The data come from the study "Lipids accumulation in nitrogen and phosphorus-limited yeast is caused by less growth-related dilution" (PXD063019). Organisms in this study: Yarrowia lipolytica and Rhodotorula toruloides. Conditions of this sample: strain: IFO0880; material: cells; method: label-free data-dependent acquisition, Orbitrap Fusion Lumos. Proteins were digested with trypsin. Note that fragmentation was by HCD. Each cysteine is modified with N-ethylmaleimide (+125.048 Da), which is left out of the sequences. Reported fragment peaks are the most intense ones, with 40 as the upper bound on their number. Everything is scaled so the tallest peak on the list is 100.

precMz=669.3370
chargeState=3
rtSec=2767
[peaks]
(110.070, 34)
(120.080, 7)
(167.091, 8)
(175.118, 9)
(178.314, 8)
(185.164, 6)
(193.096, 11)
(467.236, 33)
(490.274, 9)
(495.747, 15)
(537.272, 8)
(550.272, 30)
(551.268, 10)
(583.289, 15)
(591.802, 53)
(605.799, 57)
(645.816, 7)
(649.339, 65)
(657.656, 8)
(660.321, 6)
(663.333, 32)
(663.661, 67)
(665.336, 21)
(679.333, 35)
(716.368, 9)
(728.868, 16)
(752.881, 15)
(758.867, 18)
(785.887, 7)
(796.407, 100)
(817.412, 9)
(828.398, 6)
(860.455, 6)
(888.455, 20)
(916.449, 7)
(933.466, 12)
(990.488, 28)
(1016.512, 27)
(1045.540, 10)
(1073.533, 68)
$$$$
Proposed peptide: GYLRPETAQGHFVNFNR [firm]
Modified residues: none
Elemental formula: C90H132N28O25
Calculated monoisotopic mass: 2004.9918 Da
Mass error: -1.3 ppm
Matched intensity: 85%
Bonds covered: 11 of 16
Neutral mass: 2004.989 Da
Peak assignments: immonium H at 110.07 | immonium F at 120.08 | y1 at 175.12 | a2 at 193.10 | y7++ at 467.24 | b4 at 490.27 | y8++ at 495.75 | b10++ at 537.27 | y4 at 550.27 | y9-NH3++ at 551.27 | b11++ at 605.80 | y11++ at 645.82 | y5 at 649.34 | precursor-H2O+++ at 663.33 | precursor-NH3+++ at 663.66 | b12++ at 679.33 | b6 at 716.37 | b13++ at 728.87 | y13++ at 758.87 | b14++ at 785.89 | y6 at 796.41 | b7 at 817.41 | y14-NH3++ at 828.40 | a8 at 860.46 | b8 at 888.46 | b16++ at 916.45 | y7 at 933.47 | y8 at 990.49 | b9 at 1016.51 | a10 at 1045.54 | b10 at 1073.53